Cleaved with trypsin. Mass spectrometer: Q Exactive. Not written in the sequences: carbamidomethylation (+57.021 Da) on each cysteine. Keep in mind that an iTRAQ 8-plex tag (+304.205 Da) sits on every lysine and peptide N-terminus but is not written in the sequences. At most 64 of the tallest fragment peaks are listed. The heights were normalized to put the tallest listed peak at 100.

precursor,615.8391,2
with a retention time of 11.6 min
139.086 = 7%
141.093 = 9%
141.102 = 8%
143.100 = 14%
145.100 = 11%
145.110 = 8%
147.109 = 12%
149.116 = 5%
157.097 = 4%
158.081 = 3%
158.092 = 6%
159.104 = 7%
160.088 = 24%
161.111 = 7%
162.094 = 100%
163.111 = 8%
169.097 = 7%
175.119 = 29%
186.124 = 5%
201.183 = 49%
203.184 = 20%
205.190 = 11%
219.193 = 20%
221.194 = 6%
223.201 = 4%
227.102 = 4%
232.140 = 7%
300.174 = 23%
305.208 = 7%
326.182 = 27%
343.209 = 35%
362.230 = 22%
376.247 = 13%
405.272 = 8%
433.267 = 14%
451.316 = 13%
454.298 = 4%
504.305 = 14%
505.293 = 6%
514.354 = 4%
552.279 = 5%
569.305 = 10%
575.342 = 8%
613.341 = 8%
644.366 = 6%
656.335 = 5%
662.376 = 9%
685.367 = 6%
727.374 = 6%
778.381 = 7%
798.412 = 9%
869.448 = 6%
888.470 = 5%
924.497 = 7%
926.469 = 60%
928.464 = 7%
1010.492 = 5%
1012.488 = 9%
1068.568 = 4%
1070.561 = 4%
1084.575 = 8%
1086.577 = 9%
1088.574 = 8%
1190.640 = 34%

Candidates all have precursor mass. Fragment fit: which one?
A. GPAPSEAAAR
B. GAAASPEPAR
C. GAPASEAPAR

B, that is, GAAASPEPAR. Per candidate, the matched b and y ions number 3 for A, 13 for B and 7 for C.

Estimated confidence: near certain
Interpreted peaks: 158.092 -> y1-NH3; 175.119 -> y1; 326.182 -> y3-NH3; 343.209 -> y3; 362.230 -> b1; 405.272 -> a2; 433.267 -> b2; 504.305 -> b3; 552.279 -> y5-NH3; 569.305 -> y5; 575.342 -> b4; 644.366 -> b5-H2O; 656.335 -> y6; 662.376 -> b5; 727.374 -> y7; 798.412 -> y8; 869.448 -> y9; 888.470 -> b7